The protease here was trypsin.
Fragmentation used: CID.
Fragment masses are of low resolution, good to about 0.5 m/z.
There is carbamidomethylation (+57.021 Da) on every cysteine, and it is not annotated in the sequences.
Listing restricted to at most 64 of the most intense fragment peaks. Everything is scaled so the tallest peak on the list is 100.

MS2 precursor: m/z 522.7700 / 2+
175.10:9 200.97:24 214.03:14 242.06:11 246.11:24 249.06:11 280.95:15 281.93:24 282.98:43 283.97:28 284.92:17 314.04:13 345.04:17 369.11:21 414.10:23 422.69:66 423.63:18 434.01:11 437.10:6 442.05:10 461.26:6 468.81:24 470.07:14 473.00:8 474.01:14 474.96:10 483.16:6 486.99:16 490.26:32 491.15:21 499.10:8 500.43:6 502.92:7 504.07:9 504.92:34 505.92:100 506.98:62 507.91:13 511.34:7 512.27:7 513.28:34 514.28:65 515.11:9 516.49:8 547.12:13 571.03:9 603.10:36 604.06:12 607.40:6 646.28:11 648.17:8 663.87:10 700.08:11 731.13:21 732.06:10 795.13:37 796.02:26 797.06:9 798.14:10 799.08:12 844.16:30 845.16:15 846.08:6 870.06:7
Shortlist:
- AELQEEVAR (confidence 99%)
Modified residues: none
Theoretical neutral mass: 1043.5247 Da
Backbone bonds with an ion: 7 of 8
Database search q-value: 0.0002
Neutral mass: 1043.525 Da
Residues whose order the peaks leave open: A1-E2
Interpreted peaks:
y7^2: 422.69
y5: 603.10
precursor-H2O^2: 513.28
y7: 844.16
y2: 246.11
b2: 200.97
y6: 731.13
y3: 345.04
y7 isotope: 845.16
y4: 474.01
b3: 314.04
b7: 799.08
y5 isotope: 604.06
b6: 700.08
b4: 442.05
y6 isotope: 732.06
y1: 175.10
b5: 571.03
b8: 870.06